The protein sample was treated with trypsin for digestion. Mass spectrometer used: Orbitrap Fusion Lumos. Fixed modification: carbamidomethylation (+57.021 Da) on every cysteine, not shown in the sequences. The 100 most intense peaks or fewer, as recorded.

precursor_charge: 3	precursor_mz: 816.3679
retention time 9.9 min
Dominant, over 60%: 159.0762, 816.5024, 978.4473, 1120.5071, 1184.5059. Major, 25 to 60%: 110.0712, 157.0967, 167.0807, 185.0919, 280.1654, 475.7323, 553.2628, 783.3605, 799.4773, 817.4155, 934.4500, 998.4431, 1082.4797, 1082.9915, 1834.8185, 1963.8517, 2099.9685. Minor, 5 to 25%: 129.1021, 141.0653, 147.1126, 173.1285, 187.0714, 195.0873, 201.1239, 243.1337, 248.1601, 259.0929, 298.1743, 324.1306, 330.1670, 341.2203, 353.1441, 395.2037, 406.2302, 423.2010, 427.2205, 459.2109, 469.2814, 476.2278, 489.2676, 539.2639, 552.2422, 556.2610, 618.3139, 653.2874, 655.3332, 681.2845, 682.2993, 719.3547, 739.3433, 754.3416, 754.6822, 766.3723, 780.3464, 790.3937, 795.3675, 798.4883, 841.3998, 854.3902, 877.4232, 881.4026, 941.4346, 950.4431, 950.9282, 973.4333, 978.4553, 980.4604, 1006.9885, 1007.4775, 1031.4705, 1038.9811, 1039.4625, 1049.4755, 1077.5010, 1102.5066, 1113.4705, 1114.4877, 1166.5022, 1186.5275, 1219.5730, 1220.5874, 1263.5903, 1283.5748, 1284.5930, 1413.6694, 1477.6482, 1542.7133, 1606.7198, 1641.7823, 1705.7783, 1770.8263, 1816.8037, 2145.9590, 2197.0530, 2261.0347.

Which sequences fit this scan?
DAPSLEEVEGHVADGSATEM(+15.99)GTTK, confident, 99%

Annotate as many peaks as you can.
  147.1126 y_1 +K
  248.1601 y_2 +T
  406.2302 y_4 +GT
  553.2628 y_5 +M(+15.99)
  682.2993 y_6 +E
  783.3605 y_7 +T
  854.3902 y_8 +A
  941.4346 y_9 +S
  998.4431 y_10 +G
  1113.4705 y_11 +D
  1184.5059 y_12 +A
  1283.5748 y_13 +V
  1477.6482 y_15 +GH
  739.3433 y_15^2
  1606.7198 y_16 +E
  1705.7783 y_17 +V
  1834.8185 y_18 +E
  1963.8517 y_19 +E
  1038.9811 y_20^2 +L
  1082.4797 y_21^2 +S
  2261.0347 y_22 +P
  754.3416 y_22^3
  187.0714 b_2 +DA
  841.3998 b_8
  1263.5903 b_12
  129.1021 y_1-H2O
  489.2676 y_5-CH4SO
  719.3547 y_7-CH4SO
  790.3937 y_8-CH4SO
  877.4232 y_9-CH4SO
  934.4500 y_10-CH4SO
  1049.4755 y_11-CH4SO
  1120.5071 y_12-CH4SO
  1166.5022 y_12-H2O
  1219.5730 y_13-CH4SO
  1413.6694 y_15-CH4SO
  1816.8037 y_18-H2O
  973.4333 y_19-H2O^2
  2099.9685 y_21-CH4SO
  2145.9590 y_21-H2O
  353.1441 b_4-H2O
  159.0762 a_2
  280.1654 int(PSL-H2O)
  298.1743 int(PSL)
  324.1306 int(EGH)
  330.1670 int(SLE)
  423.2010 int(VEGH)
  427.2205 int(PSLE)
  459.2109 int(SLEE)
  556.2610 int(PSLEE)
  655.3332 int(PSLEEV)
  110.0712 immonium H
  754.6822 y_22^3 13C